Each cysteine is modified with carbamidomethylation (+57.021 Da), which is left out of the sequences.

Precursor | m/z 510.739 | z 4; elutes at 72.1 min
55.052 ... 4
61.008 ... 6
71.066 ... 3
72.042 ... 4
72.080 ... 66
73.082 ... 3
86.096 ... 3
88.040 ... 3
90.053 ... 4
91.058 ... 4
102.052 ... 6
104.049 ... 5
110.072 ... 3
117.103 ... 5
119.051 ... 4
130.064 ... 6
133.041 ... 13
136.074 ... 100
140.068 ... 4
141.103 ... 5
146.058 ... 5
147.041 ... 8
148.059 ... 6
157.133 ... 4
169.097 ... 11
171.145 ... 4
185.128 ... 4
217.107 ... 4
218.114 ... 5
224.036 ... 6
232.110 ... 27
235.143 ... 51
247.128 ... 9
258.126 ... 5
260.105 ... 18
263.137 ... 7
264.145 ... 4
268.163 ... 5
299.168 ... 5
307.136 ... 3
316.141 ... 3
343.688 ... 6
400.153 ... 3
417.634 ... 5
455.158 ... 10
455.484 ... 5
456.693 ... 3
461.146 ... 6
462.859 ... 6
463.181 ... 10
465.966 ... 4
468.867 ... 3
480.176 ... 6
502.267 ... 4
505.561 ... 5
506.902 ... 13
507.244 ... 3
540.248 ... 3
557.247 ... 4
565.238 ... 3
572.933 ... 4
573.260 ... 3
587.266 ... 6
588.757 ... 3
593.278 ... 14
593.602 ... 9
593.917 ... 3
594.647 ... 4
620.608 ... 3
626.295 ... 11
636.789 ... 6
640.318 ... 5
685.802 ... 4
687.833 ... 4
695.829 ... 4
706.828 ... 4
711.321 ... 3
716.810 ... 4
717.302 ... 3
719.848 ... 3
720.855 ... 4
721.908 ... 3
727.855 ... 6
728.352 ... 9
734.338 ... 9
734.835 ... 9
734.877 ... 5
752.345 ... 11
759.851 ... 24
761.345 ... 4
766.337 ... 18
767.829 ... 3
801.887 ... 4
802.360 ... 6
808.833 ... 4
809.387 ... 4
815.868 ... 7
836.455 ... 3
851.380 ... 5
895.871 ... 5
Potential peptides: unknown

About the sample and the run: The specimen is from Haloferax mediterranei ATCC 33500. Experimental condition: strain: R-4 (ATCC 33500); material: membrane fraction (detergent micelles); genotype: wild type; treatment: anaerobic with 50 mM nitrate (denitrifying); time: 6 days anaerobic incubation; medium: 20% salt water with 0.5% yeast extract; extract: Triton X-100 solubilised membrane proteins; method: reversed-phase peptide LC, positive ESI QTOF, Auto MS/MS. Cleavage enzyme: trypsin. The spectra were recorded with CID fragmentation.